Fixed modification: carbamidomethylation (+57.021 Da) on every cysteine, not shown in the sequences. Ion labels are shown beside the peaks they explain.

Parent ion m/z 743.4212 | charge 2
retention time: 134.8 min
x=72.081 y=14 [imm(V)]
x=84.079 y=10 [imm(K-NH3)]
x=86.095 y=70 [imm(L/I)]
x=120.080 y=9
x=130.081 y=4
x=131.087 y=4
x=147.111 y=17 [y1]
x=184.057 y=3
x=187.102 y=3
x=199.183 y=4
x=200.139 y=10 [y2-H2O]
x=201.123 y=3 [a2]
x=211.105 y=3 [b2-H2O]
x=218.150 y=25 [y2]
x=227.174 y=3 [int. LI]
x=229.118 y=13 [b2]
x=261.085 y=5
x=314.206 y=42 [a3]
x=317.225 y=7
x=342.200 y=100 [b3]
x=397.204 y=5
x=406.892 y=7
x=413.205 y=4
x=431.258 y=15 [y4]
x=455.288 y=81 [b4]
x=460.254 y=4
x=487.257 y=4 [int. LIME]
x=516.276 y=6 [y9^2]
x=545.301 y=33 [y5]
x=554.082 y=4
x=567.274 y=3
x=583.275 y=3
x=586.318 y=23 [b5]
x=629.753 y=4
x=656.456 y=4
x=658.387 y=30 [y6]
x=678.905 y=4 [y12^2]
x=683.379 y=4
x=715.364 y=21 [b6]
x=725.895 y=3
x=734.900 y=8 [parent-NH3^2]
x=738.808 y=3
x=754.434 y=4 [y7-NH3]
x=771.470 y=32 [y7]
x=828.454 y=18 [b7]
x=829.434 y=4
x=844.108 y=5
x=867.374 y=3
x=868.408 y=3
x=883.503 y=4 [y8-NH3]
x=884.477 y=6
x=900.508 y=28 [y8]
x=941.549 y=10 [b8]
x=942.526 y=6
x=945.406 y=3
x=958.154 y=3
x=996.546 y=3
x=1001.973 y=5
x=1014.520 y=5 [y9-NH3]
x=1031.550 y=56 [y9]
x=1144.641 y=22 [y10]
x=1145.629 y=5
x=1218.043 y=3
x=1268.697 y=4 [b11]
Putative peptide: [Formyl]-TVLIMELINNVAK (0.90)
PTMs: formylation on the N-terminus; Cleavages seen: 11 of 12; Source protein: ATP synthase subunit beta (L484_025862, W9R2H6); Location: 237-249; Measured neutral mass: 1484.828 Da; Order taken from the database: N10-V11

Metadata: Taxonomy: Morus alba. Experimental condition: material: suspension culture cells; extract: total protein, phenol extraction, tryptic digest. The peptides result from digestion with trypsin. Setup: 6550 iFunnel Q-TOF LC/MS, CID.